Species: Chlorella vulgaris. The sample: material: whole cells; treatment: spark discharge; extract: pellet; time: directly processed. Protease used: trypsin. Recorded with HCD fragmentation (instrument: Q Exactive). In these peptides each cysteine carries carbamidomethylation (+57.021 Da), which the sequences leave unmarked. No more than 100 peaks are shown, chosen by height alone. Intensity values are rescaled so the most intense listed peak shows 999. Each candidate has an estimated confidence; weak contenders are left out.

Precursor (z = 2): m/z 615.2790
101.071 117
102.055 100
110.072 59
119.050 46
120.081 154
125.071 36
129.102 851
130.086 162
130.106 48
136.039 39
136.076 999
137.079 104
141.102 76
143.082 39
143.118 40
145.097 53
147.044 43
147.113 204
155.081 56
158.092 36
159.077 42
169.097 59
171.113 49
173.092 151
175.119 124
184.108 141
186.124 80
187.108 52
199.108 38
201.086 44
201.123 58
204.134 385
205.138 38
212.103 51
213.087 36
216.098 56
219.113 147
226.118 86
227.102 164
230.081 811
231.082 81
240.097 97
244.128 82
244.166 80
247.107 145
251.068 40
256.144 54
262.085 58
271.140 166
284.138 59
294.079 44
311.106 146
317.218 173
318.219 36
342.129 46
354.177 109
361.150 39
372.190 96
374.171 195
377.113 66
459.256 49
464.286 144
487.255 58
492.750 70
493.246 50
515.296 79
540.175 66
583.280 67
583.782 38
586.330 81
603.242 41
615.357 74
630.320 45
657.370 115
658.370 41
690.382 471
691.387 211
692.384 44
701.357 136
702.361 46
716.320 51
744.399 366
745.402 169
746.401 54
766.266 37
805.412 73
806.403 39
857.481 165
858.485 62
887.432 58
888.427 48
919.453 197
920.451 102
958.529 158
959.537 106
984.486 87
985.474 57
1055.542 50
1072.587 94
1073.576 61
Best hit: YM(ox)NDPEFLGK 99%
Modifications: oxidation on M2
Chemical formula: C55H80N12O18S
Calculated monoisotopic mass: 1228.5434 Da
Error: +0.0 ppm
Matched intensity: 47%
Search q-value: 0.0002
Source protein: STI1/HOP DP domain-containing protein (D9Q98_000335, A0A9D4Z1J1)
Location: 126-135
Observed mass: 1228.543 Da
Annotation:
147.11  y1
204.13  y2
317.22  y3
464.29  y4
690.38  y6
805.41  y7
919.45  y8
311.11  b2
540.18  b4
766.27  b6
129.10  y1-H2O
130.09  y1-NH3
186.12  y2-H2O
187.11  y2-NH3
247.11  b2-CH4SO
361.15  b3-CH4SO
583.28  precursor-CH4SO 2+
342.13  DPE internal
374.17  PEF internal
377.11  M(ox)ND internal
487.26  PEFL internal
102.06  E immonium
120.08  F immonium
136.08  Y immonium
130.11  y1-H2O M+1
137.08  Y immonium M+1
205.14  y2 M+1
318.22  y3 M+1
583.78  precursor-CH4SO 2+ M+1
691.39  y6 M+1
692.38  y6 M+2
920.45  y8 M+1